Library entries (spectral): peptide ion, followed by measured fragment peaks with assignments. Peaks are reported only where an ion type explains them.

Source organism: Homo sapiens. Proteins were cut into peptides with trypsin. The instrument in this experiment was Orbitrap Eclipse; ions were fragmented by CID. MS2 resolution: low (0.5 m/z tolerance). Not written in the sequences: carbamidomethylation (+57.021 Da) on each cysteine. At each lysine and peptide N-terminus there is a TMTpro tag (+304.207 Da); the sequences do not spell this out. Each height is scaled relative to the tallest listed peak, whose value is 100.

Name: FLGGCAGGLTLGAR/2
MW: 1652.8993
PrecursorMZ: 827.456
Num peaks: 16
424.28 21 a1
452.31 89 b1
565.33 48 b2
566.38 16 b2 isotope
622.47 26 b3
679.36 17 b4
744.63 22 y8
815.42 17 y9
818.48 63 precursor-H2O++
1024.46 16 b8
1032.48 22 y11
1089.52 97 y12
1090.52 22 y12 isotope
1137.51 18 b9
1202.64 100 y13
1203.67 44 y13 isotope
Certainty: almost certain, 99%

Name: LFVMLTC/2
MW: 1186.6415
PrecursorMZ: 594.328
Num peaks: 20
179.05 11 y1
262.15 2 y2-H2O
280.12 38 y2
393.18 13 y3
418.33 2 b1
524.22 13 y4
525.22 2 y4 isotope
565.43 5 b2
585.43 100 precursor-H2O++
623.33 2 y5
664.49 19 b3
665.51 7 b3 isotope
770.37 2 y6
795.49 27 b4
796.48 5 b4 isotope
908.55 90 b5
909.52 18 b5 isotope
991.63 2 b6-H2O
1009.66 67 b6
1010.64 16 b6 isotope
Certainty: almost certain, 99%

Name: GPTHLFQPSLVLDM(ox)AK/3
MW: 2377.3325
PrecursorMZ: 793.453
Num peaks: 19
451.26 78 y1
479.45 37 b6++
522.36 27 y2
543.49 85 b7++
647.51 53 y9++
669.36 41 y3
691.78 31 b10++
697.36 27 b4
741.33 100 b11++
784.25 55 y4
855.57 99 b13++
897.55 58 y5
898.62 33 y5 isotope
929.30 31 b14++
964.62 83 b15++
996.63 26 y6
1085.56 29 b7
1109.40 27 y7
1293.68 27 y9
Certainty: almost certain, 99%